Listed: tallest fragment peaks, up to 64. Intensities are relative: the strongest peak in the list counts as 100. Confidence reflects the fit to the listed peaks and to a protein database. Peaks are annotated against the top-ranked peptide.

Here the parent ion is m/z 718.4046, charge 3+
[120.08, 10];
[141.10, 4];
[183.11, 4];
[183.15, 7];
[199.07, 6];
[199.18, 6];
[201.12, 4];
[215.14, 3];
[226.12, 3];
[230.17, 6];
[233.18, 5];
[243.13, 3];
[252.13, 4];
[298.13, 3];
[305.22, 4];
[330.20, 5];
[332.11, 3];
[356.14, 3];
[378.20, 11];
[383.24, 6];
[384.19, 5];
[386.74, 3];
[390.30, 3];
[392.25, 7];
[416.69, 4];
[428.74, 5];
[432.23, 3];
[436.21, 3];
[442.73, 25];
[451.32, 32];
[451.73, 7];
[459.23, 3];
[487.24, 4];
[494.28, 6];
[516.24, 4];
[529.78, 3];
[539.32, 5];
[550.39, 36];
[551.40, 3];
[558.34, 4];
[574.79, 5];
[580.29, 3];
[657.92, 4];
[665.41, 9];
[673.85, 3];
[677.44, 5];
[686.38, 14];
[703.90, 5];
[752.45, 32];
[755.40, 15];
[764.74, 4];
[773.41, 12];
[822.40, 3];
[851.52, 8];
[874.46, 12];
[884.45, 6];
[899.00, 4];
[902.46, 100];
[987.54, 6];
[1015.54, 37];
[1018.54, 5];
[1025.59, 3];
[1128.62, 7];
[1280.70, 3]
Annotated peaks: 120.08 [imm. F], 183.11 [internal IS-H2O], 201.12 [internal IS], 215.14 [internal EI-CO], 243.13 [internal EI], 305.22 [cleaved tag], 392.25 [b1+], 451.32 [y1+], 539.32 [b2+], 550.39 [y2+], 665.41 [y3+], 686.38 [b3+], 752.45 [y4+], 755.40 [b4-H2O+], 773.41 [b4+], 851.52 [y5+], 874.46 [a5+], 884.45 [b5-H2O+], 902.46 [b5+], 987.54 [a6+], 1015.54 [b6+], 1025.59 [y7+], 1128.62 [b7+]
Proposed sequence: (tmtpro)-SFFSEIISSVSDVK(tmtpro) [near certain, 99%]
Molecular formula: C86[13C]14H159N17[15N]4O30
Calculated monoisotopic mass: 2152.1913 Da
Precursor error: +0.3 ppm
Explained intensity: 65%
Bonds covered: 12 of 13
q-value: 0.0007
Residues whose order the peaks leave open: none

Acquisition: The sample material stems from Homo sapiens. Sample details: run type: fraction series; material: spinal cord tissue; extract: high-pH reversed-phase peptide fraction; fraction: 23. Digest: trypsin. Instrument: Orbitrap Astral (fragmentation by HCD).